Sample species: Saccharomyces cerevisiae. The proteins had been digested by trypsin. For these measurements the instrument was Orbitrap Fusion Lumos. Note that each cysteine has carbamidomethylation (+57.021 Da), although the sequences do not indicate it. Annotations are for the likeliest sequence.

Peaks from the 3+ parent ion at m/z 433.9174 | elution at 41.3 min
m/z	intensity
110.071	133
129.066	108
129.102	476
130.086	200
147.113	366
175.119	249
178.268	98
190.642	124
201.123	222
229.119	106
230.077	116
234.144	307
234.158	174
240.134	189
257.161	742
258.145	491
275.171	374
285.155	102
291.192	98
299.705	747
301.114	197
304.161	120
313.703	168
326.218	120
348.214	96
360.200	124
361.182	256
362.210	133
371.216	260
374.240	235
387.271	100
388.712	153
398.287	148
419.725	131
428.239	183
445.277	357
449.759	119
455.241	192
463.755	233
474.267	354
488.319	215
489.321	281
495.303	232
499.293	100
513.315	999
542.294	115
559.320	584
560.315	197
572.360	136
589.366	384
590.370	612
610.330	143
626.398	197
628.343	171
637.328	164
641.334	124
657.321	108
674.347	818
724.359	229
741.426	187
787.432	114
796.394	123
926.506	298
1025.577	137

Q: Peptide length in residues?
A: Length: 11 residues.

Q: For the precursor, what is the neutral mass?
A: That works out to 1298.730 Da: (m/z − 1.00728) × 3.

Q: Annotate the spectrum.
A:
ion	m/z
y1-H2O	129.102
y1-NH3	130.086
y1	147.113
b3-H2O^2	190.642
int(LD-CO)	201.123
int(LD)	229.119
int(N[+0.9840]N)	230.077
b4^2	257.161
y2-NH3	258.145
y2	275.171
int(NAV)	285.155
int(N[+0.9840]NA)	301.114
b5^2	313.703
b6-H2O^2	362.210
b6^2	371.216
y3	374.240
b3	398.287
b7-NH3^2	419.725
b7^2	428.239
y4	445.277
b8-NH3^2	455.241
b8^2	463.755
b4-H2O	495.303
b4	513.315
y5-NH3	542.294
y5	559.320
b5	626.398
y6-NH3	657.321
y6	674.347
b6	741.426
y7	787.432
b8	926.506
b9	1025.577

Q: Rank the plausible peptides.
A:
1) RKLDLN[+0.9840]NAVQK (99%)

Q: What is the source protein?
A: Structural maintenance of chromosomes protein 4 (SMC4, Q12267), residues 1238 to 1248.

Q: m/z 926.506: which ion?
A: Ion b8 is the peak at m/z 926.506: the first 8 residues (RKLDLNNA), charge 1+.

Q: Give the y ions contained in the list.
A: y1, y2, y3, y4, y5, y6 and y7.